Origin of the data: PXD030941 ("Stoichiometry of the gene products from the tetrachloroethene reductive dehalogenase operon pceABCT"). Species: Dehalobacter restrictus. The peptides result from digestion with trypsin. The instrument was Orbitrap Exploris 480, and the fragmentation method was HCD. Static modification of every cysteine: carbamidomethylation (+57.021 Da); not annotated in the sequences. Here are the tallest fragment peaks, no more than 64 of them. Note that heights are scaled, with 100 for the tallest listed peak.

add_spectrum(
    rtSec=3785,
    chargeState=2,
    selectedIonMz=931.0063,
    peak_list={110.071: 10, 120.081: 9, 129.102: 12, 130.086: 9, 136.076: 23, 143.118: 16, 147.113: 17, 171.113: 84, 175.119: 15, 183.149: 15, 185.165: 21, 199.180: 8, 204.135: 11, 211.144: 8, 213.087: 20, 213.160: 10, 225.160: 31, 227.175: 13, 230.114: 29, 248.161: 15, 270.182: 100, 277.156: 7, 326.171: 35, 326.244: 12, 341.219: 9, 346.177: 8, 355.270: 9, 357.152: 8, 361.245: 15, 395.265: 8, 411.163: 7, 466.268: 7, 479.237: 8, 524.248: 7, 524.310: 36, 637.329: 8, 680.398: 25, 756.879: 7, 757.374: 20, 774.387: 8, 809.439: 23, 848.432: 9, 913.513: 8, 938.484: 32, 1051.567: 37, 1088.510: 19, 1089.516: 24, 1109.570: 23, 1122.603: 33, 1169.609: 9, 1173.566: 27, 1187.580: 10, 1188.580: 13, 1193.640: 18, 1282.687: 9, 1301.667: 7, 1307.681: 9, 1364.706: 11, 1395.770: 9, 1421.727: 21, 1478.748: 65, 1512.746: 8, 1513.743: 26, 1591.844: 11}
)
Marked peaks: 147.113 [y1+]; 248.161 [y2+]; 361.245 [y3+]; 524.310 [y4+]; 680.398 [y6+]; 809.439 [y7+]; 938.484 [y8+]; 1051.567 [y9+]; 1122.603 [y10+]; 1193.640 [y11+]; 1307.681 [y12+]; 1364.706 [y13+]; 1421.727 [y14+]; 1478.748 [y15+]; 1591.844 [y16+]; 171.113 [b2+]; 270.182 [b3+]; 129.102 [y1-H2O+]; 130.086 [y1-NH3+]; 143.118 [a2+]; 185.165 [int VI-CO]; 213.160 [int VI]; 277.156 [int YL]; 341.219 [int AVIG]; 136.076 [immonium Y]
Potential peptides:
#1 VAVIGGGNAALEEGVYLTK, probability 0.99
Chemical formula: C83H137N21O27
Calculated mass: 1859.9993 Da
Explained intensity: 56%
Bonds covered: 16 of 18
Neutral mass: 1859.998 Da
Order not fixed by the main ion series: V1-A2, G14-V15